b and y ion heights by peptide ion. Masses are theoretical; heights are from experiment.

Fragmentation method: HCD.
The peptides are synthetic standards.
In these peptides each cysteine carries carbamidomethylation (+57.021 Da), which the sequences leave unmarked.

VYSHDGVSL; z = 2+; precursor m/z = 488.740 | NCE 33
219.134[999] = y2
132.102[989] = y1
659.278[477] = b6
758.347[315] = b7
714.342[207] = y7
110.071[137] = imm(H)
877.405[134] = y8
487.230[129] = b4
627.310[116] = y6
845.379[114] = b8
263.139[97] = b2
602.257[83] = b5
490.251[32] = y5

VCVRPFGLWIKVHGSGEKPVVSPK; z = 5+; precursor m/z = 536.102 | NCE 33
626.387[999] = y6
313.697[800] = y6^2
244.166[649] = y2
611.333[458] = y12^2
724.915[364] = y14^2
331.198[358] = y3
147.113[338] = y1
660.867[308] = y13^2
260.106[256] = b2
542.803[241] = y11^2
430.266[227] = y4
583.333[226] = y16^3
781.457[209] = y15^2
529.334[176] = y5
515.276[159] = b4
816.419[155] = b7
929.503[152] = b8
407.891[150] = y12^3
684.372[133] = b18^3
678.884[125] = b11^2
258.142[111] = b4^2
897.485[105] = b16^2
1084.600[100] = y11
521.307[99] = y15^3
558.295[89] = b9^2
598.659[89] = b16^3
759.397[70] = b6
641.673[60] = b17^3
465.255[56] = b8^2

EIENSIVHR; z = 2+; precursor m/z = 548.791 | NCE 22
854.448[999] = y7
725.405[531] = y6
411.246[502] = y3
427.728[490] = y7^2
312.178[347] = y2
611.362[329] = y5
175.119[283] = y1
243.134[268] = b2
484.270[204] = y8^2
524.330[170] = y4
922.463[168] = b8
372.177[150] = b3
573.251[115] = b5
363.206[85] = y6^2
686.336[84] = b6
785.404[68] = b7

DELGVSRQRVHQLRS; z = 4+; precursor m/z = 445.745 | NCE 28
512.634[999] = y13^3
474.939[592] = y12^3
245.077[116] = b2
555.648[73] = y14^3
455.932[25] = y11^3
558.976[22] = b14^3
422.909[19] = y10^3
106.050[17] = y1
512.294[16] = y8^2
503.294[5] = y4
358.161[4] = b3
375.235[2] = y3
393.899[2] = y9^3

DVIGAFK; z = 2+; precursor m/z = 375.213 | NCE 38
294.181[999] = y2
147.113[954] = y1
422.240[819] = y4
535.324[353] = y5
365.218[268] = y3
215.103[243] = b2
634.392[26] = y6

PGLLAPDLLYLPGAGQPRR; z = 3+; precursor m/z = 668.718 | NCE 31
776.933[999] = y14^2
777.451[934] = b8
268.166[480] = b3
812.452[473] = y15^2
155.081[306] = b2
670.893[269] = y12^2
868.994[255] = y16^2
452.287[163] = b5
381.250[159] = b4
954.047[155] = y18^2
838.464[78] = y8
925.536[66] = y17^2
419.736[56] = y8^2
728.407[45] = y13^2
614.352[38] = y11^2
557.809[37] = y10^2
175.119[37] = y1
476.278[20] = y9^2
664.366[18] = b7
951.548[15] = y9
1114.612[10] = y10
890.535[9] = b9
428.273[9] = y3
741.411[7] = y7
1053.598[5] = b10
613.353[5] = y5
549.340[4] = b6
684.390[3] = y6
1227.696[1] = y11
214.640[1] = y3^2
342.699[1] = y6^2
1166.682[1] = b11
371.209[1] = y7^2
331.220[1] = y2

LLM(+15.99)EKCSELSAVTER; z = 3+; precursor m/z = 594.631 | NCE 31
662.347[999] = y6
575.315[432] = y5
504.278[380] = y4
778.358[351] = y13^2
405.209[309] = y3
775.431[284] = y7
1007.454[193] = b8
227.175[163] = b2
175.119[92] = y1
834.900[73] = y14^2
640.319[72] = y11^2
1151.536[72] = y10
991.505[68] = y9
374.211[47] = b3
904.473[43] = y8
704.840[38] = y12^2
503.253[37] = b4
878.411[30] = b7
560.772[28] = b9^2
304.162[28] = y2
604.289[27] = b10^2
1120.538[24] = b9
439.709[23] = b7^2
252.642[23] = y4^2
331.677[19] = y6^2
1279.631[14] = y11
639.807[6] = b11^2

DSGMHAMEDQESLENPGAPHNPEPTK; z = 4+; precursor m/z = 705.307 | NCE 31
572.791[999] = y11^2
919.463[648] = y8
794.392[606] = y15^2
750.876[449] = y14^2
1144.575[351] = y11
629.812[337] = y12^2
694.334[330] = y13^2
345.213[329] = y3
859.307[325] = b8
974.334[287] = b9
147.113[261] = y1
685.352[243] = y6
460.235[238] = y8^2
599.224[206] = b6
571.309[202] = y5
1102.393[201] = b10
730.265[192] = b7
487.671[112] = b9^2
551.700[111] = b10^2
1047.522[105] = y10
616.221[104] = b11^2
528.187[101] = b5
858.913[100] = y16^2
524.265[85] = y10^2
203.066[82] = b2
1318.467[70] = b12
1231.435[68] = b11
382.196[64] = y11^3
990.500[53] = y9
822.410[51] = y7
1258.617[51] = y12
430.157[42] = b8^2
411.709[36] = y7^2